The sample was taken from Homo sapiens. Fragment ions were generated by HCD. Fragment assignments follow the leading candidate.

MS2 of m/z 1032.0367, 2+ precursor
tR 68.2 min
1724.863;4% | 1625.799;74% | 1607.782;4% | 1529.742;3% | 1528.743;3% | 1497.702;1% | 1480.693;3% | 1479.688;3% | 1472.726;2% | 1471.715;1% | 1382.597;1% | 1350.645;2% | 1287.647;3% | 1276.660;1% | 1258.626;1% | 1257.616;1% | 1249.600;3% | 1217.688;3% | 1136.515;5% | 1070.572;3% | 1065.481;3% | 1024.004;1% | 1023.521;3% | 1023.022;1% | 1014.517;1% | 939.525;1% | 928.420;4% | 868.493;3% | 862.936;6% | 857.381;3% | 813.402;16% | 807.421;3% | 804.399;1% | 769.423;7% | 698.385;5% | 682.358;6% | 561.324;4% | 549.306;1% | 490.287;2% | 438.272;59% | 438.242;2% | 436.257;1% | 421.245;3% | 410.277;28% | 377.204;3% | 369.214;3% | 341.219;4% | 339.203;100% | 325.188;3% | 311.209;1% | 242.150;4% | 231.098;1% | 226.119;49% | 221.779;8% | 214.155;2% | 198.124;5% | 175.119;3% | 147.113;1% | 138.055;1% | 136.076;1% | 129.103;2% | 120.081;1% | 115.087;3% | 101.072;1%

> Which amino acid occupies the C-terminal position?
K = lysine.

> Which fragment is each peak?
{"147.113": "y1 +K", "377.204": "y3 +TE", "490.287": "y4 +L", "561.324": "y5 +A", "698.385": "y6 +H", "769.423": "y7 +A", "868.493": "y8 +V", "939.525": "y9 +A", "1070.572": "y10 +M", "1471.715": "y15", "1528.743": "y16 +G", "1625.799": "y17 +P", "813.402": "y17++", "1724.863": "y18 +V", "862.936": "y18++", "226.119": "b2 +PQ", "339.203": "b3 +L", "438.272": "b4 +V", "129.103": "y1-H2O", "1607.782": "y17-H2O", "804.399": "y17-H2O++", "421.245": "b4-NH3", "198.124": "a2", "311.209": "a3", "410.277": "a4", "1023.022": "precursor-H2O++", "1023.521": "precursor-NH3++", "214.155": "int QL-CO", "231.098": "int TE", "242.150": "int QL", "341.219": "int QLV", "101.072": "Q immonium", "1472.726": "y15 13C", "1529.742": "y16 13C"}

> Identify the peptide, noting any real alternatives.
PQLVPGGGASEMAVAHALTEK (99%)

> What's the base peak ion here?
The ion observed at m/z 339.203 is b3. It represents the first 3 residues (PQL), charge 1+.

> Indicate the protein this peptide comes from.
T-complex protein 1 subunit gamma (CCT3, P49368), residues 405 to 425.

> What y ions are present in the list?
y1, y3, y4, y5, y6, y7, y8, y9, y10, y15, y16, y17 and y18.

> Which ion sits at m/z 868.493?
m/z: 868.493 | Ion: y8 | Description: the last 8 residues (VAHALTEK), charge 1+